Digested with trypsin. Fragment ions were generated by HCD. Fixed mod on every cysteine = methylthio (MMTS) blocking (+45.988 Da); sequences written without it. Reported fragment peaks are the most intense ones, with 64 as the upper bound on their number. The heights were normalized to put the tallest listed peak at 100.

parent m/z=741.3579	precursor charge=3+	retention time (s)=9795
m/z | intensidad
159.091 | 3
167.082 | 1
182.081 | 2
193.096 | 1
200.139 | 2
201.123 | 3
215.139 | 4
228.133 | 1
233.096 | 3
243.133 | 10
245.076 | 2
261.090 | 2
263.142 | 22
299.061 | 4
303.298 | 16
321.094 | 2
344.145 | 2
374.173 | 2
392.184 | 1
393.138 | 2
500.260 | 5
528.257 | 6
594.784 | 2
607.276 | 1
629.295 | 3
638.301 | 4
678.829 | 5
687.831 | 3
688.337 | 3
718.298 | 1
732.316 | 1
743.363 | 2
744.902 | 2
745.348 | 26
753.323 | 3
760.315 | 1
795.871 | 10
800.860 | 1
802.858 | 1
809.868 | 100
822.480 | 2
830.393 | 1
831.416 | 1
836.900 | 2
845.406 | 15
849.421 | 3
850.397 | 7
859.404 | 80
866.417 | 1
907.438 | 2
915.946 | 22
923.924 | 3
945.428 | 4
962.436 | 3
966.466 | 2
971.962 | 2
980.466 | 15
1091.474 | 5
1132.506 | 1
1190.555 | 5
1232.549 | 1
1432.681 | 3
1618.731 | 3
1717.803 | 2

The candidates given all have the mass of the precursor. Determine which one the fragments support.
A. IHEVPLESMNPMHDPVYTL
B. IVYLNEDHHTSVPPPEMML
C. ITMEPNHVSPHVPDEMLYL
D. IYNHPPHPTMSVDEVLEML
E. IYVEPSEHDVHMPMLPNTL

Choose D, IYNHPPHPTMSVDEVLEML.

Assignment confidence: 99%
Marked peaks:
215.139 → int LE-CO
233.096 → int TM
243.133 → int LE
245.076 → int DE
261.090 → int EM
263.142 → y2
344.145 → int VDE
374.173 → b3-NH3
392.184 → y3
500.260 → a4
528.257 → b4
594.784 → b10 2+
629.295 → b11-H2O 2+
638.301 → b11 2+
678.829 → b12-H2O 2+
687.831 → b12 2+
688.337 → b12 2+ isotope
745.348 → b13 2+
800.860 → b14-H2O 2+
809.868 → b14 2+
830.393 → y7-H2O
850.397 → b15-H2O 2+
907.438 → b16-NH3 2+
915.946 → b16 2+
971.962 → b17-NH3 2+
980.466 → b17 2+
1618.731 → b14
1717.803 → b15